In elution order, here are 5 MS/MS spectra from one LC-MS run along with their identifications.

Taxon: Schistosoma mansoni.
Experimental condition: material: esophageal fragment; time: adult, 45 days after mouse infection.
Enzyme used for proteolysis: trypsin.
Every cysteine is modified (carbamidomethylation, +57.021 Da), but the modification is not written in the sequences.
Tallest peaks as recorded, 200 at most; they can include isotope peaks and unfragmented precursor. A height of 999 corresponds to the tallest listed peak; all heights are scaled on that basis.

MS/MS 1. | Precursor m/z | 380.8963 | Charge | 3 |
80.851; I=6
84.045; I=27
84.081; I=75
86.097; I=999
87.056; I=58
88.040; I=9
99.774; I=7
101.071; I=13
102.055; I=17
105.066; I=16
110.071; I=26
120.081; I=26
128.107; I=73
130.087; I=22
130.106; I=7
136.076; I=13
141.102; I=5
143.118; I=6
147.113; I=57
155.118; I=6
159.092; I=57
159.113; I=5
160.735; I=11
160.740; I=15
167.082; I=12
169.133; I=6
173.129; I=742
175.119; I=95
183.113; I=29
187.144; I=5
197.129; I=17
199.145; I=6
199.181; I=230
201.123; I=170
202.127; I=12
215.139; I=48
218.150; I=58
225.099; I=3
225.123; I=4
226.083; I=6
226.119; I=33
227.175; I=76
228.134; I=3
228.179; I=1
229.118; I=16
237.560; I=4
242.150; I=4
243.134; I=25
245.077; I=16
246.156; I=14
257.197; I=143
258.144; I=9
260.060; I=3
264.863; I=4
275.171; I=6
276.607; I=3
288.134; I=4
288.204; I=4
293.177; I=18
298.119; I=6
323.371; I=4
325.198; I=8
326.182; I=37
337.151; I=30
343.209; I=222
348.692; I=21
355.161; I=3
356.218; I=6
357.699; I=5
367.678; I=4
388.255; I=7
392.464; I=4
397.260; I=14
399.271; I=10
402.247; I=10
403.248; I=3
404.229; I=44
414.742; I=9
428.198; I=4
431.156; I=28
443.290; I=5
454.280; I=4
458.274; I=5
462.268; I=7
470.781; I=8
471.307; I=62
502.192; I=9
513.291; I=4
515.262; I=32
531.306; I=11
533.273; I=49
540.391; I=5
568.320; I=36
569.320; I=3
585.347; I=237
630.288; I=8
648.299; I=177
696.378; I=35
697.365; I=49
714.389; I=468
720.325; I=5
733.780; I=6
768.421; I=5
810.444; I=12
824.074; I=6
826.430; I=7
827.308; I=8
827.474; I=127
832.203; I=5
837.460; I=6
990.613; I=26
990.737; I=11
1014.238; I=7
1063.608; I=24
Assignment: SILLENKPAR
Assignment confidence: secure, 99%
PTMs: none
Backbone bonds with an ion: 8 of 9
Fragment matches:
86.097,immonium L/I
173.129,a2
714.389,y6
585.347,y5
199.181,int. IL-CO
343.209,y3
201.123,b2
827.474,y7
175.119,y1
227.175,int. IL
84.081,immonium K-NH3
471.307,y4
87.056,immonium N
697.365,y6-NH3
215.139,int. LE-CO
326.182,y3-NH3
568.320,y5-NH3
696.378,y6-H2O
183.113,b2-H2O
84.045,immonium E-H2O
243.134,int. LE
348.692,y6-H2O++
293.177,y5++
102.055,immonium E
246.156,y2
810.444,y7-NH3
202.127,b2 13C
470.781,y8++
325.198,y3-H2O
462.268,y8-NH3++
356.218,int. LLE
357.699,y6++
454.280,y4-NH3
225.123,int. LE-H2O
569.320,y5-NH3 13C
228.179,int. IL 13C

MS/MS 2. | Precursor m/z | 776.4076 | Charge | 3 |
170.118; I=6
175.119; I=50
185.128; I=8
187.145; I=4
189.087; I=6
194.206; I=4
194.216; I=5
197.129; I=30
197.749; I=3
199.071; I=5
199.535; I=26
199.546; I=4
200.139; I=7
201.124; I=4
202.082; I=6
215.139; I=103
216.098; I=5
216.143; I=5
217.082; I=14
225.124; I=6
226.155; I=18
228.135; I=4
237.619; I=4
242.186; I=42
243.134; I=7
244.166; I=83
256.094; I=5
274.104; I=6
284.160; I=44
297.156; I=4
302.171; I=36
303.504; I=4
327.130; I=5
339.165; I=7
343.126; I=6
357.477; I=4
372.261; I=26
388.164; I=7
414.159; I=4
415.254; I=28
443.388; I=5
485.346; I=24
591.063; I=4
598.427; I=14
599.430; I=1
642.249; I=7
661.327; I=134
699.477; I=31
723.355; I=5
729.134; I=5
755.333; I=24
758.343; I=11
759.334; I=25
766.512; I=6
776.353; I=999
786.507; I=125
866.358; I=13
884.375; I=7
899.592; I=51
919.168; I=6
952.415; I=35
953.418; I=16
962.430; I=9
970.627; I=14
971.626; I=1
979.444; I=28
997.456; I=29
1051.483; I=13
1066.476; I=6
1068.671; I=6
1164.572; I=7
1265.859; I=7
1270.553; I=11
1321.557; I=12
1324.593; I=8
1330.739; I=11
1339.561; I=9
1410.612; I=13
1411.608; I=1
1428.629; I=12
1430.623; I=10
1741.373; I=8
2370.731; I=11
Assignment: EINSSDHTISEGSAISTILKPK
Assignment confidence: secure, 99%
PTMs: none
Backbone bonds with an ion: 12 of 21
Fragment matches:
786.507,y7
215.139,a2
244.166,y2
899.592,y8
284.160,int. TIS-H2O
242.186,int. LK
302.171,int. TIS
699.477,y6
997.456,b9
979.444,b9-H2O
415.254,int. ISTI
372.261,y3
485.346,y4
226.155,y2-H2O
970.627,y9
598.427,y5
217.082,int. SE
1410.612,b14-H2O
866.358,b8-H2O
1428.629,b14
1270.553,b12
185.128,int. AI
243.134,b2
884.375,b8
200.139,int. IN-CO
339.165,b3-H2O
225.124,b2-H2O
189.087,int. ST
274.104,int. SEG
202.082,int. NS
1066.476,b10-H2O
256.094,int. SEG-H2O
216.143,a2 13C
199.071,int. SE-H2O
216.098,int. GSA
228.135,int. IN
201.124,int. IS
971.626,y9 13C
1411.608,b14-H2O 13C
599.430,y5 13C

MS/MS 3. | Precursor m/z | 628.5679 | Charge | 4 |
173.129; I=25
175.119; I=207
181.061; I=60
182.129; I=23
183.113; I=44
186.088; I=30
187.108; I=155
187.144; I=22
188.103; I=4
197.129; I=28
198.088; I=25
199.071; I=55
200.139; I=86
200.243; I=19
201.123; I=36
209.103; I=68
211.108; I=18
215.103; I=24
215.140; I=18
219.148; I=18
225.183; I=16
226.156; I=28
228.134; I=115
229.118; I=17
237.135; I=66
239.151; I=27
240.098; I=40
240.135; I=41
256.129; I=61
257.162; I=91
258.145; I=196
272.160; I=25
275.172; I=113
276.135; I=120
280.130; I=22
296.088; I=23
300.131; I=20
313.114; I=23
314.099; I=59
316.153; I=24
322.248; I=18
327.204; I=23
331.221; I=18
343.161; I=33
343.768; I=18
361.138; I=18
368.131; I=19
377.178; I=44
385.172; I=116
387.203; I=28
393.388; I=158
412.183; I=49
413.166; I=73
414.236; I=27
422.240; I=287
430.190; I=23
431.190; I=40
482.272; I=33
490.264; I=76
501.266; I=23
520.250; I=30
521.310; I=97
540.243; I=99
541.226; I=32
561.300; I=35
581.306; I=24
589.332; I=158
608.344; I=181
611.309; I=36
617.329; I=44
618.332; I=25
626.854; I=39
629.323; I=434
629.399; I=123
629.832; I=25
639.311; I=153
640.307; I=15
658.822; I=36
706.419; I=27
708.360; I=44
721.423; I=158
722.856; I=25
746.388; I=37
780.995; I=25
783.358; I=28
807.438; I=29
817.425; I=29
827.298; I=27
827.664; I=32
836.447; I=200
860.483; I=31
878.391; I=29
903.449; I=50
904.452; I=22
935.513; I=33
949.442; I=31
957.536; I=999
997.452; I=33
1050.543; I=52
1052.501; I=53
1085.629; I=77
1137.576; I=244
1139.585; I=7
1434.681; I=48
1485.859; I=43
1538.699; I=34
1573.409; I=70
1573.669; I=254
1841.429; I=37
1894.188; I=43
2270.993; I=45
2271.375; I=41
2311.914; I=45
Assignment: QSDVQVHATLTGHSDVDLSVFQK
Assignment confidence: probable, 90%
PTMs: none
Backbone bonds with an ion: 10 of 22
Fragment matches:
422.240,y3
1137.576,y10
836.447,y7
258.145,y2-NH3
608.344,y5
721.423,y6
639.311,b6-H2O
275.172,y2
540.243,b5-H2O
521.310,y4
257.162,y2-H2O
413.166,b4-NH3
314.099,b3-NH3
199.071,b2-NH3
1050.543,y9
412.183,b4-H2O
935.513,y8
343.161,int. DVQ
541.226,b5-NH3
949.442,b9-NH3
198.088,b2-H2O
722.856,b14-NH3++
327.204,int. VQV
313.114,b3-H2O
430.190,b4
1139.585,y21-H2O++
188.103,a2
Likely also present: LGTSDGLGVKPGTIVLSDR, 3+, precursor 629.02. Ions: y1 175.119, b3 272.160, y3 377.178, y4 490.264, y5 589.332, y8 860.483, y9 957.536, y10 1085.629

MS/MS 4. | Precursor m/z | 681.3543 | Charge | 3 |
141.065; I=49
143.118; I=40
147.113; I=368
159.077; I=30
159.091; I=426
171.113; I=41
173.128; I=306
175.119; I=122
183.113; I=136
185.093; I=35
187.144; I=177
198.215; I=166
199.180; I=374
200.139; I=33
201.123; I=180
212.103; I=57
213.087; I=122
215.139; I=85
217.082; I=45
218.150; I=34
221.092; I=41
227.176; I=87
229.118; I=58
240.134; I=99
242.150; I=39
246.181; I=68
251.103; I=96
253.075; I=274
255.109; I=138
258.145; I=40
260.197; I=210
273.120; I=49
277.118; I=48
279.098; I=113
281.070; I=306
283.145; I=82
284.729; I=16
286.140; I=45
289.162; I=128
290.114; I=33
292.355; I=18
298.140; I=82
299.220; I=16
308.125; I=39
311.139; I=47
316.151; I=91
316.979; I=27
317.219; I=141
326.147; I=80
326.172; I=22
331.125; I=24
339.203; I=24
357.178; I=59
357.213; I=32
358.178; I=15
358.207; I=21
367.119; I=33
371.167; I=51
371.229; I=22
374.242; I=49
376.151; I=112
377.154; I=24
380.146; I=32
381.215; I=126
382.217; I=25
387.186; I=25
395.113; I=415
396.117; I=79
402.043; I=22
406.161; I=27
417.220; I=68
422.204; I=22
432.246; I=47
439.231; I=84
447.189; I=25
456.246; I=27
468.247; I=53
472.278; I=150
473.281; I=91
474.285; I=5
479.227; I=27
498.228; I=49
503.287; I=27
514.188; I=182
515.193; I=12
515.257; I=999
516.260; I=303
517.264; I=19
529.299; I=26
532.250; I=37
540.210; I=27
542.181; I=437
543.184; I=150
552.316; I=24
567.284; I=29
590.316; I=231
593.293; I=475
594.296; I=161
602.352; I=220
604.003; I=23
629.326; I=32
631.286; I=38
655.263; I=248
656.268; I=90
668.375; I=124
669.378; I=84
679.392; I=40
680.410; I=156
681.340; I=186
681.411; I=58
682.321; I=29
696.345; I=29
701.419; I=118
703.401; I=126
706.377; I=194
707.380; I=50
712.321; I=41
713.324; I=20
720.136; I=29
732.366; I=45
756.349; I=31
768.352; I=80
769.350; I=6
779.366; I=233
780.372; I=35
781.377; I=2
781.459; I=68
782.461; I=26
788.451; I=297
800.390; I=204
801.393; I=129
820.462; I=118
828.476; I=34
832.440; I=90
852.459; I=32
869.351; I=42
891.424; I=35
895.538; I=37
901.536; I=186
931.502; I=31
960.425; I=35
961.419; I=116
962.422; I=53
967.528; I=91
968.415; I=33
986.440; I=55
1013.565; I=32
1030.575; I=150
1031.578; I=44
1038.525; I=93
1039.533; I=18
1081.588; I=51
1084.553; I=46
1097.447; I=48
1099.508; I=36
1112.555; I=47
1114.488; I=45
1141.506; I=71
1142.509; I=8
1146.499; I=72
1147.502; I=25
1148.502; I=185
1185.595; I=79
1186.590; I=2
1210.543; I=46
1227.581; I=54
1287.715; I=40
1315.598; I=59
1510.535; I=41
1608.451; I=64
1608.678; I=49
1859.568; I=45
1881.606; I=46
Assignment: VTDYFEEKELSVGLDAVK
Assignment confidence: probable, 90%
PTMs: none
Backbone bonds with an ion: 12 of 17
Fragment matches:
147.113,y1
173.128,a2
788.451,y8
602.352,y6
901.536,y9
201.123,b2
1030.575,y10
317.219,y3
183.113,b2-H2O
701.419,y7
316.151,b3
298.140,b3-H2O
1141.506,b9
246.181,y2
357.178,int. GLDA
432.246,y4
286.140,int. GLD
1031.578,y10 13C
1287.715,y12
380.146,int. TDY
357.213,int. LSVG
406.161,int. FEE
387.186,int. EEK
358.178,int. GLDA 13C
1142.509,b9 13C
Likely also present: KLEQDINELEVSLDGANR, 3+, precursor 681.68. Ions: y1 175.119, y2 289.162, b3 371.229, y4 417.220, y5 532.250, y7 732.366

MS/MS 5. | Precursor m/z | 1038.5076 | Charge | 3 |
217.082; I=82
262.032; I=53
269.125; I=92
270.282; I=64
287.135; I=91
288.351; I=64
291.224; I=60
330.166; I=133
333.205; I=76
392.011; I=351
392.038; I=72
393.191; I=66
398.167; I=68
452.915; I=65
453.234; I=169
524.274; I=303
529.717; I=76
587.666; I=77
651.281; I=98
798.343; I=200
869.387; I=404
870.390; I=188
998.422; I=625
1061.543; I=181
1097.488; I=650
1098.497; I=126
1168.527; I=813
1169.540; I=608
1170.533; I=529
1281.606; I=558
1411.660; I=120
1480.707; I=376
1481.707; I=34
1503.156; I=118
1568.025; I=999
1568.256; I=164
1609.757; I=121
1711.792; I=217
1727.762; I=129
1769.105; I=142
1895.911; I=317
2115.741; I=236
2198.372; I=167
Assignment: AQSELSSATTELGKTEAQIAVEAFEEMSR
Assignment confidence: probable, 90%
PTMs: none
Backbone bonds with an ion: 12 of 28
Fragment matches:
1168.527,y10
1097.488,y9
998.422,y8
1169.540,y10 13C
1281.606,y11
1170.533,y10 13C2
869.387,y7
1480.707,y13
1895.911,y17
798.343,y6
870.390,y7 13C
330.166,int. SEL
1098.497,y9 13C
1609.757,y14
651.281,y5
269.125,b3-H2O
287.135,b3
217.082,int. SE
398.167,b4-H2O
393.191,y3
1481.707,y13 13C